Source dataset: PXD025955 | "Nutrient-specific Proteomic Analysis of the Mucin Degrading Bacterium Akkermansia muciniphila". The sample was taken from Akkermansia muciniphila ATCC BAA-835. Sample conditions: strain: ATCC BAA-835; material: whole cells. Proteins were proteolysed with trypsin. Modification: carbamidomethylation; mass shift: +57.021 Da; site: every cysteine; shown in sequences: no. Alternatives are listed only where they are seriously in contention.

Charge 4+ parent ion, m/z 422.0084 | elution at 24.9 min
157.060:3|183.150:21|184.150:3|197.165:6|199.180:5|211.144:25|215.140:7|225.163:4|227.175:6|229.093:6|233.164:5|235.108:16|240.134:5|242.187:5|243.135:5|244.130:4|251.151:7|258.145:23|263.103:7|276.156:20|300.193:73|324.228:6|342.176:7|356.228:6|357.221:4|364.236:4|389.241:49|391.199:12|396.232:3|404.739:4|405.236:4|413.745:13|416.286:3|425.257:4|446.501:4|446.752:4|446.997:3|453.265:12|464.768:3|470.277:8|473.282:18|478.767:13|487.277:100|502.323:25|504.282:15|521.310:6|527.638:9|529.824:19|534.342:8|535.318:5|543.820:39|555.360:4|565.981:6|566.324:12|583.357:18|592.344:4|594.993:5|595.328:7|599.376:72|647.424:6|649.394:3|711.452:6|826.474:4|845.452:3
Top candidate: KINNLKDFLPLLEK
Estimated confidence: 99%
Chemical formula: C79H133N19O21; Calculated monoisotopic mass: 1683.9923 Da; Bond coverage: 11 of 13; From protein: Chaperonin GroEL (groEL, B2UKV8); Protein's organism: Akkermansia muciniphila; Precursor neutral mass: 1684.004 Da
Annotation: y2 (276.156) | y3 (389.241) | y4 (502.323) | y5 (599.376) | y5++ (300.193) | b2 (242.187) | b3 (356.228) | b4 (470.277) | b5 (583.357) | b6 (711.452) | b7 (826.474) | b7++ (413.745) | b8++ (487.277) | b9++ (543.820) | b10++ (592.344) | y2-H2O (258.145) | b2-NH3 (225.163) | b5-NH3 (566.324) | b7-H2O++ (404.739) | b7-NH3++ (405.236) | b8-NH3++ (478.767) | a5 (555.360) | int(LP-CO) (183.150) | int(LL-CO) (199.180) | int(LP) (211.144) | int(LE-CO) (215.140) | int(LL) (227.175) | int(NN) (229.093) | int(DF-CO) (235.108) | int(LE) (243.135) | int(KD) (244.130) | int(DF) (263.103) | int(LPL) (324.228) | int(INN) (342.176) | int(KDF) (391.199) | int(LKDF) (504.282)